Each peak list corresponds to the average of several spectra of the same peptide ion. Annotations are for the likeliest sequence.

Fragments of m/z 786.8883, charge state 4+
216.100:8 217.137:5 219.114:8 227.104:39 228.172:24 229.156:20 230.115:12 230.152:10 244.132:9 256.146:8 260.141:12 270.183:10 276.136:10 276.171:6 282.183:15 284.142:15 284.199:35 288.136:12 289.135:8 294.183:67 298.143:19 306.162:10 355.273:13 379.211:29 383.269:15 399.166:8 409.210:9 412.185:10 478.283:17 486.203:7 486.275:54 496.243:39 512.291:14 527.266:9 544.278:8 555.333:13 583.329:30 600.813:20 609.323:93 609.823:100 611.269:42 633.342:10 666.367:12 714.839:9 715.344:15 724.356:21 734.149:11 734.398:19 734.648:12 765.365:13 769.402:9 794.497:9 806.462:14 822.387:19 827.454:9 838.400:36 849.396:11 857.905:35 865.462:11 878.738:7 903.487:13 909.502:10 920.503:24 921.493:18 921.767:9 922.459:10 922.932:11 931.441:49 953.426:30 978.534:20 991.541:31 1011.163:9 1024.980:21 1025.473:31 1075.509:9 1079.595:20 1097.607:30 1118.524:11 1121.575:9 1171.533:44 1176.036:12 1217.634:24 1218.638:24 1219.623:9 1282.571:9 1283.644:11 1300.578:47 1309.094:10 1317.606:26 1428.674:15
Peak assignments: y2 at 294.183 | y3 at 409.210 | y4 at 496.243 | y5 at 611.269 | y6 at 724.356 | y7 at 838.400 | y8 at 953.426 | y10 at 1171.533 | y11 at 1300.578 | y12 at 1428.674 | y12++ at 714.839 | y13++ at 765.365 | y14++ at 822.387 | y15++ at 857.905 | y16++ at 931.441 | y19++ at 1118.524 | y20++ at 1176.036 | y22++ at 1317.606 | y22+++ at 878.738 | y26+++ at 1011.163 | b3 at 284.199 | b4 at 383.269 | b7 at 794.497 | b10 at 1097.607 | y2-H2O at 276.171 | y11-H2O at 1282.571 | y15-NH3++ at 849.396 | y16-NH3++ at 922.932 | y22-NH3++ at 1309.094 | b10-H2O at 1079.595 | b11-H2O++ at 633.342 | a4 at 355.273 | int(NT) at 216.100 | int(FA) at 219.114 | int(VK) at 228.172 | int(TK) at 230.152 | int(PW-CO) at 256.146 | int(TW-CO) at 260.141 | int(GIV) at 270.183 | int(PW) at 284.142 | int(TW) at 288.136 | int(PWN[Deamidated]) at 399.166 | int(PWN[Deamidated]S) at 486.203 | int(KPWN[Deamidated]) at 527.266 | y12++ iso1 at 715.344
Proposed sequence: LGIVKPWN[Deamidated]STWFANTKEFADNLDSDFK, probability 99%
Mods: deamidation on N8
Molecular formula: C146H210N34O44
Calculated monoisotopic mass: 3143.5240 Da
Share of listed intensity explained: 49%
Order not fixed by the main ion series: G2-I3, P6-W7, S9-T10, F18-A19, F26-K27

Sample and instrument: The sample material stems from Escherichia coli. The data were collected using HCD fragmentation.